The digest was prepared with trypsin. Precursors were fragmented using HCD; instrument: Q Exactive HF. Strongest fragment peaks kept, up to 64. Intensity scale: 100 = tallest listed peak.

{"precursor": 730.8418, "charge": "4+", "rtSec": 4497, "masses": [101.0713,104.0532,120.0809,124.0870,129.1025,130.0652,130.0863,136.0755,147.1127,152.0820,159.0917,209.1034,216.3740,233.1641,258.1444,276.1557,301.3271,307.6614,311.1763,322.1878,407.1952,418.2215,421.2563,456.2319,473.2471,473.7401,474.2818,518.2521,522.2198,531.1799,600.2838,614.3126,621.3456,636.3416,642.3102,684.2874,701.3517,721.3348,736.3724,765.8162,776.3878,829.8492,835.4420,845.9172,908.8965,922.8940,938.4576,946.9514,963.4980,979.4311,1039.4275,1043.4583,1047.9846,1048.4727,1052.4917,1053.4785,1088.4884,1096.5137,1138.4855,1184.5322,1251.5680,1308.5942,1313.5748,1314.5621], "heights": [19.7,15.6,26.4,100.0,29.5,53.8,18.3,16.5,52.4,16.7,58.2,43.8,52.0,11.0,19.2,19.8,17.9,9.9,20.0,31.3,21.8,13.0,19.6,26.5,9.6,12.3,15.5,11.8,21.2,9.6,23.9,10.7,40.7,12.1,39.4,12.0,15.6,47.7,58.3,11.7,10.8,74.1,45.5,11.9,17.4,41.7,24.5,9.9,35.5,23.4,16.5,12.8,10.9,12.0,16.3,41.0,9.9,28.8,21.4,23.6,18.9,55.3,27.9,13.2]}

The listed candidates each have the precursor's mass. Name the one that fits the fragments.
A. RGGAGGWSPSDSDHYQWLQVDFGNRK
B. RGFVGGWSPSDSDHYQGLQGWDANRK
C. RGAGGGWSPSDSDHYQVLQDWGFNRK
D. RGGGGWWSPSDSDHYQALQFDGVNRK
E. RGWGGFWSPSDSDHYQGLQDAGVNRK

A, i.e. RGGAGGWSPSDSDHYQWLQVDFGNRK. Count of matched b and y ions: 20 for A, 1 for B, 12 for C, 9 for D and 2 for E.

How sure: 99%
Marked peaks: 101.0713: immonium Q, 120.0809: immonium F, 129.1025: y1-H2O, 130.0863: y1-NH3, 136.0755: immonium Y, 147.1127: y1, 159.0917: immonium W, 311.1763: y5++, 418.2215: y7++, 456.2319: b6, 473.2471: y8-H2O++, 473.7401: y8-NH3++, 474.2818: y4, 614.3126: a7, 621.3456: y5, 642.3102: b7, 684.2874: b14++, 736.3724: y6, 765.8162: b15++, 829.8492: b16++, 835.4420: y7, 845.9172: y13++, 922.8940: b17++, 946.9514: y15++, 963.4980: y8, 979.4311: b18++, 1043.4583: b19++, 1047.9846: y17++, 1096.5137: y18++